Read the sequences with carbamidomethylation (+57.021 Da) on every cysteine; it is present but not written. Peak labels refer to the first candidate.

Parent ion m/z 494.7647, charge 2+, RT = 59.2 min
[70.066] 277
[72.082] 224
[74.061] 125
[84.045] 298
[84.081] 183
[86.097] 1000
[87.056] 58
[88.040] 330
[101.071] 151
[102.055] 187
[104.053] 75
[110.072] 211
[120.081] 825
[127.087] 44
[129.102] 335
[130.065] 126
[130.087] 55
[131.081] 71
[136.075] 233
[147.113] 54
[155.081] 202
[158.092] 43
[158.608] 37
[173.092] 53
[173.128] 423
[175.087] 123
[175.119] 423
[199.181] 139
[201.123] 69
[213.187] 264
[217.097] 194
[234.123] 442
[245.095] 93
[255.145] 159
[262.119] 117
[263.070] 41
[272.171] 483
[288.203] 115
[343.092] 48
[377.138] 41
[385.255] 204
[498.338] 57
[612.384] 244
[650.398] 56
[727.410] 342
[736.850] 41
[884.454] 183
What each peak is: {"y_1": 175.119, "y_2": 272.171, "y_3": 385.255, "y_4": 498.338, "y_5": 612.384, "y_6": 727.410, "b_2": 262.119, "y_1-NH3": 158.092, "y_2-NH3": 255.145, "b_2-NH3": 245.095, "a_1": 87.056, "a_2": 234.123, "imm(P)": 70.066, "imm(L/I)": 86.097, "imm(D)": 88.040, "imm(F)": 120.081}
Plausible peptides:
1) NFDNIIPR (99%)
PTMs: none | Chemical formula: C44H69N13O13 | Theoretical neutral mass: 987.5138 Da | Share of listed intensity explained: 54% | Bonds covered: 6 of 7 | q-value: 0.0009 | From protein: SMB domain-containing protein (DPMN_010738, A0A9D4S179) | Protein positions: 185-192 | Organism: Dreissena polymorpha | Precursor neutral mass: 987.515 Da | Order not shown by the fragments: N1-F2

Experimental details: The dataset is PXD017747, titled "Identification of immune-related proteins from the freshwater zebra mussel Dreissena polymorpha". Taxonomy: Dreissena polymorpha. Protease used: trypsin. Run on Q Exactive HF.